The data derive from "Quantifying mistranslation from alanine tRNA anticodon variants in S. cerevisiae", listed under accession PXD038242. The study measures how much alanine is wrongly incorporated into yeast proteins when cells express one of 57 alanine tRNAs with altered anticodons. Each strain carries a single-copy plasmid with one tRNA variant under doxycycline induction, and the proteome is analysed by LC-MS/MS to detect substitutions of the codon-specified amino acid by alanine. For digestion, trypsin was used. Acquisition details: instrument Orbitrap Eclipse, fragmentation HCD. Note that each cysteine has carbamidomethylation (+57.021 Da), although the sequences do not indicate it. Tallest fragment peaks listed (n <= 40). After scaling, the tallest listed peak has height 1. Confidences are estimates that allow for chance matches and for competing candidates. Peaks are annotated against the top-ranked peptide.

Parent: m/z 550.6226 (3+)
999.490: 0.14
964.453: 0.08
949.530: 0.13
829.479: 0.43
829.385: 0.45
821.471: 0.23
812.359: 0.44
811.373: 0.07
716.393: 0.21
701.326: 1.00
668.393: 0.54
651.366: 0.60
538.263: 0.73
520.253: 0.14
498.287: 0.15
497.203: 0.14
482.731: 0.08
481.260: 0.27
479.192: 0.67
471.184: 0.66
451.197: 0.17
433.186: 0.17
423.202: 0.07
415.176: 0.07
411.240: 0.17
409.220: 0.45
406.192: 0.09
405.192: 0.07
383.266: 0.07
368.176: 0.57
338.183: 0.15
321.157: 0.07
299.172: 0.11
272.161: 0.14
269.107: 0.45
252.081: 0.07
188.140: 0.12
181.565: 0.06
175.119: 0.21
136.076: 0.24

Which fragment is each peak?
136.076: Y immonium, 175.119: y1, 269.107: b2, 299.172: K[+42.0106]Q internal, 321.157: y2-NH3, 338.183: y2, 368.176: b3, 383.266: VLK[+42.0106] internal, 406.192: y6-H2O^2, 409.220: y3, 411.240: b6^2, 481.260: b4, 520.253: y4-H2O, 538.263: y4, 651.366: b5, 701.326: y5, 811.373: y6-H2O, 812.359: y6-NH3, 821.471: b6, 829.385: y6, 949.530: b7, 999.490: y7

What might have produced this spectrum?
MHVLK[+42.0106]K[+42.0106]QYEAYR (prob. 0.90)

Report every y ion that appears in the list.
y1, y2, y3, y4, y5, y6 and y7.